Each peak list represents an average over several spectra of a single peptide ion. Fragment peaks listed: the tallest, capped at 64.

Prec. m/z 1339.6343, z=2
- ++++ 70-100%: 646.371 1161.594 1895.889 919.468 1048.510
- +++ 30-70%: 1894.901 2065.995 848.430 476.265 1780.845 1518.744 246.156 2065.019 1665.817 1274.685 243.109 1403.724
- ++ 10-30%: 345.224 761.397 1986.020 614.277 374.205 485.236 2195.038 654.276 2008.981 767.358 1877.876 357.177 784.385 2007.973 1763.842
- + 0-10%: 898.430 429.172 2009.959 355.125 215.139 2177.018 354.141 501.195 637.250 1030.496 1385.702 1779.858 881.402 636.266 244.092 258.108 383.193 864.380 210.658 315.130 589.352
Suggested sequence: IENQEGLNN[Deamidated]FDEILEASDGIMVAR [good]
Modifications: deamidation on N9 | Molecular formula: C113H180N30O43S | Monoisotopic mass: 2677.2541 Da | Intensity explained: 84% | Bonds covered: 20 of 23 | From protein: Pyruvate kinase I (pykF, P0AD61) | Location: 221-244 | Organism: Escherichia coli | Residues whose order the peaks leave open: I1-N3, A23-R24
Matched peaks:
215.139	a2
243.109	NQ internal
244.092	EN internal
246.156	y2
258.108	QE internal
315.130	QEG internal
345.224	y3
357.177	b3
429.172	NQEG internal
476.265	y4
485.236	b4
501.195	ENQE internal
589.352	y5
614.277	b5
646.371	y6
654.276	b6-NH3
761.397	y7
767.358	b7-NH3
784.385	b7
848.430	y8
881.402	b8-NH3
898.430	b8
919.468	y9
1030.496	y10-H2O
1048.510	y10
1161.594	y11
1274.685	y12
1385.702	y13-H2O
1403.724	y13
1518.744	y14
1665.817	y15
1780.845	y16
1877.876	y17-NH3
1894.901	y17
1895.889	y17 13C
2007.973	y18
2008.981	y18 13C
2009.959	y18 13C2
2177.018	y20-NH3

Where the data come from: The sample was obtained from Escherichia coli. MS2 fragmentation method: HCD.